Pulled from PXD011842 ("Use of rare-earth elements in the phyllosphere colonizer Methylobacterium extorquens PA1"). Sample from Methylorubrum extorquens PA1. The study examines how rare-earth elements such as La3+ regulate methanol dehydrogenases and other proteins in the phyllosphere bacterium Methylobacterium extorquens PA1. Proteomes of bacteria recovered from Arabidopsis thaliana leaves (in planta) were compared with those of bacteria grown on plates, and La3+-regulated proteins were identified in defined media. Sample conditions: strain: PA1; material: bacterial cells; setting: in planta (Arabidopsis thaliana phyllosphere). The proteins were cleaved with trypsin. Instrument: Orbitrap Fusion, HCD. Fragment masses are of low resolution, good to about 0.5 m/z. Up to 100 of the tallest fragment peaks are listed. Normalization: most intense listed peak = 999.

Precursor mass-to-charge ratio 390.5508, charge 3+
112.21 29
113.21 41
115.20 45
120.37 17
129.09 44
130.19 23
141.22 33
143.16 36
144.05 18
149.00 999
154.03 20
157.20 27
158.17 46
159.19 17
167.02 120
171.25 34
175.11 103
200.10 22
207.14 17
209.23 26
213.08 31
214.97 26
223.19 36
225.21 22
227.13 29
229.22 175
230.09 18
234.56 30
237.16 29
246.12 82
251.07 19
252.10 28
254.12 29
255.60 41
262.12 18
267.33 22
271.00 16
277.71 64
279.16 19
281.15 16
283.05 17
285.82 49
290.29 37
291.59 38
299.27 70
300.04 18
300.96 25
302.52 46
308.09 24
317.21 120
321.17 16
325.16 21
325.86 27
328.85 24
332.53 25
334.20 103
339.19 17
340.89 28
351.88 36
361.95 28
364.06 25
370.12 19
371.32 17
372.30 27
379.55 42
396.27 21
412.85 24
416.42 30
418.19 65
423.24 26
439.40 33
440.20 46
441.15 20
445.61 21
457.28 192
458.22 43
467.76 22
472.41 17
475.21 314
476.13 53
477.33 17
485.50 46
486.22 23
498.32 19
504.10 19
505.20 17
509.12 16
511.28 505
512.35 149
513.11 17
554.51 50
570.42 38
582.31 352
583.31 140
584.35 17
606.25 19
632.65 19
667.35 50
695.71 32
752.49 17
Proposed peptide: AARPDALGTAAR
Match probability: 99%
Other candidates: none close
PTMs: none; Chemical formula: C48H84N18O16; Precursor mass error: -0.6 ppm; Bond coverage: 8 of 11; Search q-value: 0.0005; From protein: Aspartate ammonia-lyase (Aspartase) (aspA, A0A2N9AL84); Residues: 67-78
Explained peaks: b5 = 511.28, b6 = 582.31, y5 = 475.21, y5-H2O = 457.28, y2-NH3 or y5-H2O 2+ = 229.22, b5 iso1 = 512.35, b6 iso1 = 583.31, y3 = 317.21, y1 = 175.11, y2 = 246.12, y5 iso1 = 476.13, b2 = 143.16, b4 = 396.27